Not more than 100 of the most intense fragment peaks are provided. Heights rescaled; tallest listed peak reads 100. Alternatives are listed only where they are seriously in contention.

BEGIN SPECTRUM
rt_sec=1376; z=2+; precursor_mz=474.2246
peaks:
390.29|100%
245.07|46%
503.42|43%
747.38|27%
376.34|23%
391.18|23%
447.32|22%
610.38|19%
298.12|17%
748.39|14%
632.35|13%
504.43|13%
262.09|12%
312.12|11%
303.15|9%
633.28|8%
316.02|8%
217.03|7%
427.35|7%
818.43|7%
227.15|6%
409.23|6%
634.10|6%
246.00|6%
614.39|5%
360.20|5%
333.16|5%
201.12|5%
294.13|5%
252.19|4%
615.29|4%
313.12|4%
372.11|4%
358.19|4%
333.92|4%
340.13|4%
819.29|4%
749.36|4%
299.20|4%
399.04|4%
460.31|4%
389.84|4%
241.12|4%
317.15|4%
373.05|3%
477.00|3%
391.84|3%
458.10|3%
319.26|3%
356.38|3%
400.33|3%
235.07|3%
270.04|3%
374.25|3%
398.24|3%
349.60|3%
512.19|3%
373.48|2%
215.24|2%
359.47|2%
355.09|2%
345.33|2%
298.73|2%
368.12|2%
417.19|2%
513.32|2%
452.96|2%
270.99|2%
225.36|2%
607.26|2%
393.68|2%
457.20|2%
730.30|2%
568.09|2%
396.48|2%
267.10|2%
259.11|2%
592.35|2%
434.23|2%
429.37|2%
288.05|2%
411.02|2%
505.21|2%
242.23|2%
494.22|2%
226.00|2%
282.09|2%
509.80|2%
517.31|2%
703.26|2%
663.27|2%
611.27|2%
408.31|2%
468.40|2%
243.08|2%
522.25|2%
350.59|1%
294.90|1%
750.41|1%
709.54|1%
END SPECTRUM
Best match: EADEIGASR, 99%
Modified residues: none | Elemental formula: C37H62N12O17 | Calculated monoisotopic mass: 946.4356 Da | Precursor error: -1.0 ppm | Explained intensity: 51% | Measured neutral mass: 946.435 Da | Residues the ladder does not order: S8-R9
Fragment ions: 201.12 (b2+) | 245.07 (y2-NH3+) | 262.09 (y2+) | 298.12 (b3-H2O+) | 333.16 (y3+) | 390.29 (y4+) | 391.18 (y4+ isotope) | 503.42 (y5+) | 504.43 (y5+ isotope) | 614.39 (y6-H2O+) | 632.35 (y6+) | 747.38 (y7+) | 748.39 (y7+ isotope) | 818.43 (y8+) | 819.29 (y8+ isotope)

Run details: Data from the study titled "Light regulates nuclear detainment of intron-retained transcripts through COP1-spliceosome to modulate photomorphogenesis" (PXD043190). The sample was sourced from Arabidopsis thaliana. Conditions of this sample: genotype: DCS6 overexpression (YFP tag); treatment: immunoprecipitation bait DCS6 (YFP tag). The peptides come from proteins digested with trypsin. Instrument = Orbitrap Fusion; fragmentation = HCD. Fragment tolerance: 0.5 m/z.